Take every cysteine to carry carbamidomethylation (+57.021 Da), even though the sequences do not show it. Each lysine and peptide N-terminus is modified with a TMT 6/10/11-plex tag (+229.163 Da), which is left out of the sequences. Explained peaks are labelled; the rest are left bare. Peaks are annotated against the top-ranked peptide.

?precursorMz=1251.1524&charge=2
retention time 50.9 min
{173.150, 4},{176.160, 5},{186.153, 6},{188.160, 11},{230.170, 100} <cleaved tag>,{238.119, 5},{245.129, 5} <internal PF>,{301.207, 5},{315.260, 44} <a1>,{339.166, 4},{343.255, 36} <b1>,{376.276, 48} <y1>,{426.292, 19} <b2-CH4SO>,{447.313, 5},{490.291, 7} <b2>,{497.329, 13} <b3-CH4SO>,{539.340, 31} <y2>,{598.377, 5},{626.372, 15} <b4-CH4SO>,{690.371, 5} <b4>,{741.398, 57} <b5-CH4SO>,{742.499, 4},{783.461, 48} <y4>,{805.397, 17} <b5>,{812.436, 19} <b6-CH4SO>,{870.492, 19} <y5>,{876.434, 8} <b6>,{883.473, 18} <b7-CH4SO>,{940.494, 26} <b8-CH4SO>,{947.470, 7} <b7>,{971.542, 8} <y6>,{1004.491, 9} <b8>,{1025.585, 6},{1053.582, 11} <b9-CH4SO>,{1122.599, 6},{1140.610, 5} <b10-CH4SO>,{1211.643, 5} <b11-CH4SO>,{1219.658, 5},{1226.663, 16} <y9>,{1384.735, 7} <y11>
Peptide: IM[Oxidation]AEN[Deamidated]AAGISAPSATSPFYK (firm, 99%)
Mods: oxidation on M2 and deamidation on N5
Cleavages seen: 14 of 19
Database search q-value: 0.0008
Source protein: Titin (Ttn, A2ASS6)
Protein's organism: Mus musculus
Neutral mass: 2500.290 Da

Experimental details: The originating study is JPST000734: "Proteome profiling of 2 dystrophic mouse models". Derived from Mus musculus. Conditions of this sample: strain: C57BL/6 background; material: tibialis anterior muscle; health: mixed: healthy and Duchenne muscular dystrophy models; multiplexed genotypes: wild type, mdx, mdx52 (3 mice each); fraction: IEF fraction 39. Digested with trypsin. Instrument = Q Exactive; fragmentation = HCD.